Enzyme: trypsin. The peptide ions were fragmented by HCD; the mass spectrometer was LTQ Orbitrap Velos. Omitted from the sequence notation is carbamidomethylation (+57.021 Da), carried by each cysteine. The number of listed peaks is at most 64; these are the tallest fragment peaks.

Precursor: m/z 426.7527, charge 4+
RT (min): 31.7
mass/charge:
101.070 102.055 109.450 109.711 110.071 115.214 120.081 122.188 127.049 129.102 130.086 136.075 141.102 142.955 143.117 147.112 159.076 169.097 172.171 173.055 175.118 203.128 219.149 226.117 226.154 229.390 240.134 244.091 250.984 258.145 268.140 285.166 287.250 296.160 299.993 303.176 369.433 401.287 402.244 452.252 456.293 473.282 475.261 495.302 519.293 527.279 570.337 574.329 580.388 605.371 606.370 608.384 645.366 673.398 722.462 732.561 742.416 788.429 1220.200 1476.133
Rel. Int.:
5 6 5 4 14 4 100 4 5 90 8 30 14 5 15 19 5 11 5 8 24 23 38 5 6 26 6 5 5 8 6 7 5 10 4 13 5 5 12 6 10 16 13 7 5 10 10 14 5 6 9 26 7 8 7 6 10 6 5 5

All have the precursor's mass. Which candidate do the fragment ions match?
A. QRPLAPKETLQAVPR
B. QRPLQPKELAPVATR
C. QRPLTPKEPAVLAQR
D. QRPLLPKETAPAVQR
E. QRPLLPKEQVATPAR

Option: D; peptide: QRPLLPKETAPAVQR. The number of matched b and y ions is 4 for A, 3 for B, 4 for C, 9 for D and 5 for E.

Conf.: 99%
Fragment matches: 101.070 is a1; 102.055 is immonium E; 175.118 is y1; 268.140 is b2-NH3; 285.166 is b2; 303.176 is y2; 402.244 is y3; 473.282 is y4; 495.302 is b4; 570.337 is y5; 580.388 is a5; 608.384 is b5; 742.416 is y7